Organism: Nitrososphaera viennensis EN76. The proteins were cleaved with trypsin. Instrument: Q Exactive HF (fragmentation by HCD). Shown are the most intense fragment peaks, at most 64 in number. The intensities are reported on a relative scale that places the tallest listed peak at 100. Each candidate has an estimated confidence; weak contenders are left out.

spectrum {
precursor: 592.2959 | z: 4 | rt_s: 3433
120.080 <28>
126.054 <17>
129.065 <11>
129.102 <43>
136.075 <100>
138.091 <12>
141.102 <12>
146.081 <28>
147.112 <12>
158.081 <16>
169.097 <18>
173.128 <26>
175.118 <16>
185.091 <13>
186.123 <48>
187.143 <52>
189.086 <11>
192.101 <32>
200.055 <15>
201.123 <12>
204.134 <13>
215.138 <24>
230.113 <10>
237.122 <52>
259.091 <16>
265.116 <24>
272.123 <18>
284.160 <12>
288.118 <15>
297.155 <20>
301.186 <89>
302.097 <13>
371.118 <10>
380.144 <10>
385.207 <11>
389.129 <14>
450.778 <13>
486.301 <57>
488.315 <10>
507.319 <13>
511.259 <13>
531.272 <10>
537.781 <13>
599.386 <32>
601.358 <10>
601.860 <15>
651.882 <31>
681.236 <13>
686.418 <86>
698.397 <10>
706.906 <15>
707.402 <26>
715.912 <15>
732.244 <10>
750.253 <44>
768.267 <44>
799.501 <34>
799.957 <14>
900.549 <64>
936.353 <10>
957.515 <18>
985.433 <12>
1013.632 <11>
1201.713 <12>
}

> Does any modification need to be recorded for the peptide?
Affirmative: deamidation on N4.

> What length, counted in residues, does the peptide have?
It contains 23 residues.

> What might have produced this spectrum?
YTDN[Deamidated]GESPAQTSTITISIGKPGK
Chance of being right: 0.95
Could also be: nothing close

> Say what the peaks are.
y1-H2O 129.102, imm(Y) 136.075, int PA-CO 141.102, y1 147.112, int PA 169.097, int IS-CO 173.128, int SP 185.091, y2-H2O 186.123, int TI-CO 187.143, int TS 189.086, int IS 201.123, y2 204.134, int TI 215.138, int QT 230.113, a2 237.122, b2 265.116, y3-NH3 284.160, int PAQ 297.155, y3 301.186, int N[Deamidated]GE 302.097, b3 380.144, int TDN[Deamidated]G 389.129, y9²⁺ 450.778, y5 486.301, y10²⁺ 507.319, y6 599.386, y12²⁺ 601.358, y13²⁺ 651.882, b6 681.236, y7 686.418, y14-H2O²⁺ 706.906, y14-NH3²⁺ 707.402, y14²⁺ 715.912, b7-H2O 750.253, b7 768.267, y8 799.501, y16²⁺ 799.957, y9 900.549, b9 936.353, y10 1013.632, y12 1201.713

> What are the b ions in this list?
b2, b3, b6, b7 and b9.

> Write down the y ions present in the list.
y1, y2, y3, y5, y6, y7, y8, y9, y10, y12, y13, y14 and y16.

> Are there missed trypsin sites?
None were missed.

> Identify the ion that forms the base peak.
The peak at m/z 136.075 is assigned to imm(Y), which represents the immonium ion of tyrosine.